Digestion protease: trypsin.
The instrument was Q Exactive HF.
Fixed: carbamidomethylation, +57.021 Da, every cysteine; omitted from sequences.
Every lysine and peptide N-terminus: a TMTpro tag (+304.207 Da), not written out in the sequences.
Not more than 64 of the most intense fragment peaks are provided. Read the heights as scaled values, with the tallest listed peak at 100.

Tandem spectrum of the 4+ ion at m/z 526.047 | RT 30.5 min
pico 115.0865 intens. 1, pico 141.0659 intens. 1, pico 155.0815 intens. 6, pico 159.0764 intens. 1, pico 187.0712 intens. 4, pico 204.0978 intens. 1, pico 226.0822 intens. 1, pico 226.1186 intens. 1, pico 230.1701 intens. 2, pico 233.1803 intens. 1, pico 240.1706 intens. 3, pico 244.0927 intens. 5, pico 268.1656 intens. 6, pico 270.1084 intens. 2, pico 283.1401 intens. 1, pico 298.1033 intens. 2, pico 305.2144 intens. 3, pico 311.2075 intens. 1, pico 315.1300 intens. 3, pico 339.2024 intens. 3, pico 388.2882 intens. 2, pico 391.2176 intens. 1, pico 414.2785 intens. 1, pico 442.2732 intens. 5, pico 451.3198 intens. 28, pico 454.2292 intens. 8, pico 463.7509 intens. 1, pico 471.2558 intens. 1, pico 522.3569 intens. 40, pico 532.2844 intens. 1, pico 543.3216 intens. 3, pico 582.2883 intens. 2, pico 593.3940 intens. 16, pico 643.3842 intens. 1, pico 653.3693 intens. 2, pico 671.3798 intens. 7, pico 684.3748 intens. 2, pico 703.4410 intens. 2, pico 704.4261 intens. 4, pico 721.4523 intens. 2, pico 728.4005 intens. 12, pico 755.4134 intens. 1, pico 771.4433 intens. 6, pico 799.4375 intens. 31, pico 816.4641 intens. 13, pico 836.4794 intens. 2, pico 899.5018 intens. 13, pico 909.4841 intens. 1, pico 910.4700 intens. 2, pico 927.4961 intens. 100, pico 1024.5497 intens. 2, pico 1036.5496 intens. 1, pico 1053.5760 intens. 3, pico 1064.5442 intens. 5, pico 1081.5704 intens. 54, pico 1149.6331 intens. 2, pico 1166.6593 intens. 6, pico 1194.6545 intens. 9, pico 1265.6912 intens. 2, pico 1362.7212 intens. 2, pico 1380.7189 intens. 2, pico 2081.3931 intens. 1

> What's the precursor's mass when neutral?
2100.159 Da, which is the difference m/z − 1.00728 multiplied by 4.

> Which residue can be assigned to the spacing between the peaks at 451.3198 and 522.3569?
The distance between the peaks is 71.0371, which fits the residue mass of alanine (A), 71.0371.

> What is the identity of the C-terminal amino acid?
Lysine, written K.

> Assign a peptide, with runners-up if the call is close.
HTQGAQPGLADQAAK [99%]

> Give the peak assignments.
451.3198 -> y1 +K, 522.3569 -> y2 +A, 593.3940 -> y3 +A, 721.4523 -> y4 +Q, 836.4794 -> y5 +D, 442.2732 -> b1 +H, 543.3216 -> b2 +T, 671.3798 -> b3 +Q, 728.4005 -> b4 +G, 799.4375 -> b5 +A, 927.4961 -> b6 +Q, 1024.5497 -> b7 +P, 1081.5704 -> b8 +G, 1194.6545 -> b9 +L, 1265.6912 -> b10 +A, 1380.7189 -> b11 +D, 703.4410 -> y4-H2O, 704.4261 -> y4-NH3, 653.3693 -> b3-H2O, 391.2176 -> b5-H2O^2, 909.4841 -> b6-H2O, 910.4700 -> b6-NH3, 1064.5442 -> b8-NH3, 532.2844 -> b8-H2O^2, 414.2785 -> a1, 643.3842 -> a3, 771.4433 -> a5, 899.5018 -> a6, 1053.5760 -> a8, 1166.6593 -> a9, 155.0815 -> PG internal, 159.0764 -> AD-CO internal, 187.0712 -> AD internal, 226.1186 -> QP internal, 244.0927 -> DQ internal, 268.1656 -> PGL internal, 283.1401 -> QPG internal, 315.1300 -> ADQ internal, 339.2024 -> PGLA internal, 454.2292 -> PGLAD internal, 582.2883 -> PGLADQ internal, 305.2144 -> intact tag

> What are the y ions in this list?
y1, y2, y3, y4 and y5.

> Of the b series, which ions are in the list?
b1, b2, b3, b4, b5, b6, b7, b8, b9, b10 and b11.

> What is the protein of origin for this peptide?
SRC kinase signaling inhibitor 1 (Srcin1, Q9QXY2), residues 156 to 170; number of other genes with the same peptide: 1.